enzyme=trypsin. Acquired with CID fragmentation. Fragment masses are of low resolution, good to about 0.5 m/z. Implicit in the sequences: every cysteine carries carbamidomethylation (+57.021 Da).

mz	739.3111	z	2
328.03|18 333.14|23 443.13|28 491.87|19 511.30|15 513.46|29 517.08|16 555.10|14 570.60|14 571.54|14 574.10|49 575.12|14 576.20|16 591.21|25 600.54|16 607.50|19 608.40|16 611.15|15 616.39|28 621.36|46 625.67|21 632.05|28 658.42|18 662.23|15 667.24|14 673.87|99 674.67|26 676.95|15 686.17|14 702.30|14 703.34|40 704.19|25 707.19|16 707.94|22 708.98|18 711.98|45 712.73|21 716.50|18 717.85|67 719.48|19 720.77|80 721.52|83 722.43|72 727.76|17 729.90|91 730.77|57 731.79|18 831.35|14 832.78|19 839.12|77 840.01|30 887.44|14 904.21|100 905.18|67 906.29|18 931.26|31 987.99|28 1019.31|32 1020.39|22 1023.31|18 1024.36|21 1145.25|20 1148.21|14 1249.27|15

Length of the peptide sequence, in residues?
Number of residues: 12.

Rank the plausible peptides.
MPTEDPTDEEWK
Assignment confidence: 99%
Alternatives: none close

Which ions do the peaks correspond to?
- y2, 333.14
- b5, 574.10
- b5 M+1, 575.12
- y4, 591.21
- y11^2, 673.87
- precursor-H2O^2, 729.90
- y7, 904.21
- y7 M+1, 905.18
- y8, 1019.31
- y8 M+1, 1020.39
- b10, 1145.25
- y9, 1148.21
- y10, 1249.27

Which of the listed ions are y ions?
y2, y4, y7, y8, y9, y10 and y11.

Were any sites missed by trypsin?
None were missed.

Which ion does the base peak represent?
The peak at m/z 904.21 is the ion y7, which here means the last 7 residues (PTDEEWK), charge 1+.

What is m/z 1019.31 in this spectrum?
m/z: 1019.31 | Ion: y8 | Description: the last 8 residues (DPTDEEWK), charge 1+